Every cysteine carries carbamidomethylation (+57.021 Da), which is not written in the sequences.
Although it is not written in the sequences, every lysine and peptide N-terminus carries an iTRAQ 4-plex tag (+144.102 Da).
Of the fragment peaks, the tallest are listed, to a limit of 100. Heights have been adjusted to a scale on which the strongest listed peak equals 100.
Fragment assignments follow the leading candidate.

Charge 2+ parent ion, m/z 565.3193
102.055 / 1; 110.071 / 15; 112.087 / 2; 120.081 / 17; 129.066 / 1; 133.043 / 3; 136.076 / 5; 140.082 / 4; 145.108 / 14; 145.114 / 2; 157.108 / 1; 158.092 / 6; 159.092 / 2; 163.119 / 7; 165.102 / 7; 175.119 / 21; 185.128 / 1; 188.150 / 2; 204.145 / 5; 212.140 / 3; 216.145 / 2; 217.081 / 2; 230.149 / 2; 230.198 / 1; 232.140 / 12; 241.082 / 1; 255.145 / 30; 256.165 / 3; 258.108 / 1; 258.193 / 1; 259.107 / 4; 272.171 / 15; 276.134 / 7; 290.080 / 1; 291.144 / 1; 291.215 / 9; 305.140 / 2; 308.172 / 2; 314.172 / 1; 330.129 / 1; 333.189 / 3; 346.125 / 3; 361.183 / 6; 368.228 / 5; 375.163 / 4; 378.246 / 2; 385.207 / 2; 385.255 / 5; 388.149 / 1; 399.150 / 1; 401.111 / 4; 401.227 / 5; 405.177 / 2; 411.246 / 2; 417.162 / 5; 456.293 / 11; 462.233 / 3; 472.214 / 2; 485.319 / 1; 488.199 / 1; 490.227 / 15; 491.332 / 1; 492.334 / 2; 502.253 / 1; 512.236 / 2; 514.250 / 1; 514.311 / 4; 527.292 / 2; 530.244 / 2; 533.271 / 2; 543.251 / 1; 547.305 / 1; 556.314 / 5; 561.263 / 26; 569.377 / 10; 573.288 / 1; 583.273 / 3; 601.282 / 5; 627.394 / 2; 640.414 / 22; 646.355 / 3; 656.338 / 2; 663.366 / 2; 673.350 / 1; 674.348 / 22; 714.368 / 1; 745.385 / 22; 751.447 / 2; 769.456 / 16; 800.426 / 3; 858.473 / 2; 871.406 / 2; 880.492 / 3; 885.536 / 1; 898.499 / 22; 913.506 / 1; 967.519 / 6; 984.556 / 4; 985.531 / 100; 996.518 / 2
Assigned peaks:
* 175.119 = y1 +R
* 272.171 = y2 +P
* 385.255 = y3 +L
* 456.293 = y4 +A
* 569.377 = y5 +L
* 640.414 = y6 +A
* 769.456 = y7 +E
* 898.499 = y8 +E
* 232.140 = b1 +S
* 361.183 = b2 +E
* 490.227 = b3 +E
* 561.263 = b4 +A
* 674.348 = b5 +L
* 745.385 = b6 +A
* 858.473 = b7 +L
* 157.108 = y1-H2O
* 158.092 = y1-NH3
* 255.145 = y2-NH3
* 368.228 = y3-NH3
* 751.447 = y7-H2O
* 880.492 = y8-H2O
* 472.214 = b3-H2O
* 543.251 = b4-H2O
* 656.338 = b5-H2O
* 204.145 = a1
* 333.189 = a2
* 462.233 = a3
* 533.271 = a4
* 646.355 = a5
* 556.314 = prec-H2O++
* 185.128 = int AL
* 256.165 = int ALA
* 314.172 = int EAL
* 330.129 = int EEA
* 385.207 = int EALA
* 102.055 = imm. E
* 112.087 = imm. R-NH3
* 145.108 = intact tag
Best hit: SEEALALPR
Probability correct: 0.99
Elemental formula: C46[13C]3H84N13[15N]O16
Mass error: -1.8 ppm
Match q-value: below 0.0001

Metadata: Sample source (organism): Mus musculus. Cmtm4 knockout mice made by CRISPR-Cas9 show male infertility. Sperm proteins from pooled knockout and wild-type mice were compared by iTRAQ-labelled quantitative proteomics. Recorded for this sample: material: sperm; itraq mix: Cmtm4 knockout and wild type. Digestion protease: trypsin. For these measurements the instrument was Q Exactive.